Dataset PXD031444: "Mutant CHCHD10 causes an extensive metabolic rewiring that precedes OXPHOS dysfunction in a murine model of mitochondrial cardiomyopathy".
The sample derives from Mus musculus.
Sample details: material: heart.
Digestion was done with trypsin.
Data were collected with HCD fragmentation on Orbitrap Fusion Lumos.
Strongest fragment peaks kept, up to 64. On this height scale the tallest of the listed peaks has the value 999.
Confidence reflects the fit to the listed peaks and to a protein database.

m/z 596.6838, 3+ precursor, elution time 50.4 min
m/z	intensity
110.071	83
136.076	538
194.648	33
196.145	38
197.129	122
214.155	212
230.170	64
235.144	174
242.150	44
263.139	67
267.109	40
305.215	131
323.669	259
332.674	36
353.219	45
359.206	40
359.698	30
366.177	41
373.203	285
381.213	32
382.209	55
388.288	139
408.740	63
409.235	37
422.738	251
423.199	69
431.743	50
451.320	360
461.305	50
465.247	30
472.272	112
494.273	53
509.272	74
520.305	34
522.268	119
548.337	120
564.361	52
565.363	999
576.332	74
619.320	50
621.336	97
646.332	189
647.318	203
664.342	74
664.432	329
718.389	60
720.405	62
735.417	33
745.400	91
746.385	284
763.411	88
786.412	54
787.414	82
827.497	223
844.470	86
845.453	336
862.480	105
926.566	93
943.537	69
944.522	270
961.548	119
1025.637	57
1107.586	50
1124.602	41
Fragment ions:
451.32	y1 +K(tmtpro)
565.36	y2 +N
664.43	y3 +V
827.50	y4 +Y
926.57	y5 +V
1025.64	y6 +V
242.15	b2 +QI
664.34	b6
332.67	b6^2+
763.41	b7 +V
382.21	b7^2+
862.48	b8 +V
431.74	b8^2+
961.55	b9 +V
1124.60	b10 +Y
548.34	y2-NH3
381.21	b4-NH3
509.27	b5-H2O
646.33	b6-H2O
647.32	b6-NH3
323.67	b6-H2O^2+
745.40	b7-H2O
746.39	b7-NH3
373.20	b7-H2O^2+
844.47	b8-H2O
845.45	b8-NH3
422.74	b8-H2O^2+
943.54	b9-H2O
944.52	b9-NH3
472.27	b9-H2O^2+
1107.59	b10-NH3
214.16	a2
735.42	a7
235.14	internal VY-CO
263.14	internal VY
267.11	internal EH
366.18	internal VEH
423.20	internal GVEH
465.25	internal VEHV
110.07	Imm-H
136.08	Imm-Y
305.22	whole tag
Candidate peptides:
  QIGVEHVVVYVNK(tmtpro) | 99%
Modified residues: a TMTpro tag on K13; Calculated monoisotopic mass: 1787.0266 Da; Mass error: +1.7 ppm; Share of listed intensity explained: 83%; Backbone bonds with an ion: 8 of 12; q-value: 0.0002; Source protein: Elongation factor Tu, mitochondrial (Tufm, Q8BFR5); Species: Mus musculus; Observed mass: 1787.030 Da; Residues the ladder does not order: Q1-I2, G3-H6